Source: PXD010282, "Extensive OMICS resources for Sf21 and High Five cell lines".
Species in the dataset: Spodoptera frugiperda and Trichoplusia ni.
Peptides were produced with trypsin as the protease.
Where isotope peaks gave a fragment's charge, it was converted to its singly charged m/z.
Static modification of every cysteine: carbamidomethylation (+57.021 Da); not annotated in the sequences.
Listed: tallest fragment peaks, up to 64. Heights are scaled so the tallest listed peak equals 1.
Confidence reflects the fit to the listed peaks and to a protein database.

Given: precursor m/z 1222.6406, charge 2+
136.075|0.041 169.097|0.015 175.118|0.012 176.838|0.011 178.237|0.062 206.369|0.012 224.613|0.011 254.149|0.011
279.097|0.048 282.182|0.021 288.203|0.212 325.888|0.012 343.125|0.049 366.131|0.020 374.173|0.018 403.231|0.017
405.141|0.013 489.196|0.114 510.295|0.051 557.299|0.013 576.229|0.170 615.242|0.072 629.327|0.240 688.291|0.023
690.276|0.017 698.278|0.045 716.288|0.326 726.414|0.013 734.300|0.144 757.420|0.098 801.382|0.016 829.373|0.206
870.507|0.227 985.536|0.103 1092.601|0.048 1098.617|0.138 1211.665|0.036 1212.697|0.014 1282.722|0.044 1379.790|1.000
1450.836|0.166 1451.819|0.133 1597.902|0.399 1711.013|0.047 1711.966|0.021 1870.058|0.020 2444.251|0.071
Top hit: [Gln->pyro-Glu]-QVYDSGTIFAPAILDIKPEDLR [99%]
PTMs: cyclisation to pyroglutamate on the N-terminus; Calculated monoisotopic mass: 2443.2635 Da; Mass error: +1.3 ppm; Cleavages seen: 16 of 21
Peak annotations:
175.118 y_1+
288.203 y_2+
403.231 y_3+
629.327 y_5+
757.420 y_6+
870.507 y_7+
985.536 y_8+
1098.617 y_9+
1282.722 y_11+
1379.790 y_12+
1450.836 y_13+
1597.902 y_14+
374.173 b_3+
489.196 b_4+
576.229 b_5+
734.300 b_7+
615.242 b_6-H2O+
716.288 b_7-H2O+
829.373 b_8-H2O+
169.097 AP internal
279.097 YD internal
282.182 PAI internal
366.131 YDS internal
510.295 PAILD internal
136.075 imm(Y)